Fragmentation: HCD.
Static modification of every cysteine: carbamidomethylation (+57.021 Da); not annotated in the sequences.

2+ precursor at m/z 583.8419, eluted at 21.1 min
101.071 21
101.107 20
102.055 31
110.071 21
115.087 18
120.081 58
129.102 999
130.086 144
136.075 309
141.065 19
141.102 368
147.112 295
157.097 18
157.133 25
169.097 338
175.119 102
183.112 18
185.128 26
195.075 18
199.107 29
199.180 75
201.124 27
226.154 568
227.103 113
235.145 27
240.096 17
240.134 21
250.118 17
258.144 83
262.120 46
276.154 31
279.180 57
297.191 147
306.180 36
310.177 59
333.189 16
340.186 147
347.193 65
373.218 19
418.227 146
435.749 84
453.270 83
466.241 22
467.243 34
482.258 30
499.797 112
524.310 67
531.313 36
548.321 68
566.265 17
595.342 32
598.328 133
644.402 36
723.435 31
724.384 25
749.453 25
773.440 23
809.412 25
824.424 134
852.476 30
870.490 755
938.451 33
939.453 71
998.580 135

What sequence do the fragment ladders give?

With m/z 583.8419 and charge 2+, the precursor has a neutral mass of 1165.669 Da.

y ladder, starting at 19.018 for water plus a proton, read from the C-terminus:
y1 147.112: +128.094 = K
y2 276.154: +129.042 = E
y3 347.193: +71.039 = A
y4 418.227: +71.034 = A
y5 531.313: +113.086 = L/I
y6 644.402: +113.089 = L/I
y7 773.440: +129.038 = E
y8 870.490: +97.050 = P
y9 998.580: +128.090 = K
Last y ion to MH+: 168.10 = possibly A + P

We read the b series from the N-terminus, starting from a proton (1.007):
b2 169.097: +168.090 = possibly A + P
b3 297.191: +128.094 = K
b(n) 749.453: +452.262 = a gap (residues unknown)

Together the steps give <gap 168.090>KPELLAAEK, with each open stretch written as its mass. Leu and Ile weigh the same, so both are written L.

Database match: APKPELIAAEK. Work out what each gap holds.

AP weighs 168.090, for the gap of 168.090.
Peptide mass: 1165.671 Da (calculated).

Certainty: 99%
Labelled peaks: imm K at 101.107, imm E at 102.055, y1-18 at 129.102, y1-17 at 130.086, a2 at 141.102, y1 at 147.112, internal-IA-28 at 157.133, b2 at 169.097, internal-IA at 185.128, internal-PE-28 at 199.107, internal-PK at 226.154, internal-PE at 227.103, y2-18 at 258.144, y2 at 276.154, b3-18 at 279.180, b3 at 297.191, b6-17(2+) at 310.177, internal-PEL at 340.186, y3 at 347.193, y4 at 418.227, y8(2+) at 435.749, internal-PELI at 453.270, y9(2+) at 499.797, internal-PELIA at 524.310, y5 at 531.313, y10(2+) at 548.321, internal-PELIAA at 595.342, y6 at 644.402, b7 at 749.453, y7 at 773.440, y8-18 at 852.476, y8 at 870.490, y9 at 998.580